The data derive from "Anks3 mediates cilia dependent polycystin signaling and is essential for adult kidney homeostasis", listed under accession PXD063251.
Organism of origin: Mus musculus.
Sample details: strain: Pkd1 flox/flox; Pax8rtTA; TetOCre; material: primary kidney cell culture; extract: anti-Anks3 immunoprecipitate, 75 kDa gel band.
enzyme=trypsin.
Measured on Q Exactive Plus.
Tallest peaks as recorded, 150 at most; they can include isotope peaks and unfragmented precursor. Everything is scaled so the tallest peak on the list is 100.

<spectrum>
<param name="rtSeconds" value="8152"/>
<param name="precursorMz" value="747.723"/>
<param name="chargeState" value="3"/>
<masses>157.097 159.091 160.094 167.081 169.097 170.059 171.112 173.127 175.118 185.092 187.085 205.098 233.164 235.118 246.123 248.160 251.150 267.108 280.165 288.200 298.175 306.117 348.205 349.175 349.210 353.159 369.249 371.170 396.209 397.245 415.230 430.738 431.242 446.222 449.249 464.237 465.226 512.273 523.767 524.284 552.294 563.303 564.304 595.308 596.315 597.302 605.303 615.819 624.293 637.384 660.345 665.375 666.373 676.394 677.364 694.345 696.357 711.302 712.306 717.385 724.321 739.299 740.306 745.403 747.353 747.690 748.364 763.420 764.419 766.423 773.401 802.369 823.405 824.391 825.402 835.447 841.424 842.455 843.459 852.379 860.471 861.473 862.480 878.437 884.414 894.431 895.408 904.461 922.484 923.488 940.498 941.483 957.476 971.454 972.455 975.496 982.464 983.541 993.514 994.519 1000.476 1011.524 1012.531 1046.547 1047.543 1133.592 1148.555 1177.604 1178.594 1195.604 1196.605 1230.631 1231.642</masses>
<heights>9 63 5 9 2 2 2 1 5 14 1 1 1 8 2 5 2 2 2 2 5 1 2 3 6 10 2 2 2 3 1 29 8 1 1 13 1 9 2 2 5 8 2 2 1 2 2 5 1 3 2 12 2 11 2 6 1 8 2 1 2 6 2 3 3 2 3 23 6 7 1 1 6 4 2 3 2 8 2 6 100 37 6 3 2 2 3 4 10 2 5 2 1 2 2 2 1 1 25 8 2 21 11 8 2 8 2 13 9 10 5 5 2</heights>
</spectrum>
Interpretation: VAFPHLTSSAPSWPSLVDTTK (very strong, 99%)
Monoisotopic mass: 2240.1477 Da; Protein match: Pre-mRNA 3'-end-processing factor FIP1 (Fip1l1, Q9D824); Protein's organism: Mus musculus; Observed mass: 2240.147 Da; Residues the ladder does not order: V1-A2, F3-P4, T20-K21
Peaks accounted for: 248.160 (y2), 349.210 (y3), 464.237 (y4), 563.303 (y5), 676.394 (y6), 763.420 (y7), 860.471 (y8), 430.738 (y8++), 1046.547 (y9), 1133.592 (y10), 1230.631 (y11), 615.819 (y11++), 171.112 (b2), 415.230 (b4), 552.294 (b5), 665.375 (b6), 766.423 (b7), 940.498 (b9), 1011.524 (b10), 1195.604 (b12), 446.222 (y4-H2O), 745.403 (y7-H2O), 842.455 (y8-H2O), 835.447 (b8-H2O), 922.484 (b9-H2O), 993.514 (b10-H2O), 1177.604 (b12-H2O), 637.384 (a6), 157.097 (int(PS-CO)), 167.081 (int(PS-H2O)), 169.097 (int(AP)), 185.092 (int(PS)), 235.118 (int(PH)), 251.150 (int(HL)), 280.165 (int(PSL-H2O)), 298.175 (int(PSL)), 348.205 (int(PHL)), 353.159 (int(PSW-H2O)), 371.170 (int(PSW)), 397.245 (int(PSLV)), 449.249 (int(PHLT)), 512.273 (int(PSLVD)), 159.091 (immonium W), 160.094 (immonium W iso1), 431.242 (y8++ iso1), 564.304 (y5 iso1), 666.373 (b6 iso1), 764.419 (y7 iso1), 843.459 (y8-H2O iso1), 861.473 (y8 iso1), 862.480 (y8 iso2), 923.488 (b9-H2O iso1), 994.519 (b10-H2O iso1), 1012.531 (b10 iso1), 1047.543 (y9 iso1), 1196.605 (b12 iso1), 1231.642 (y11 iso1)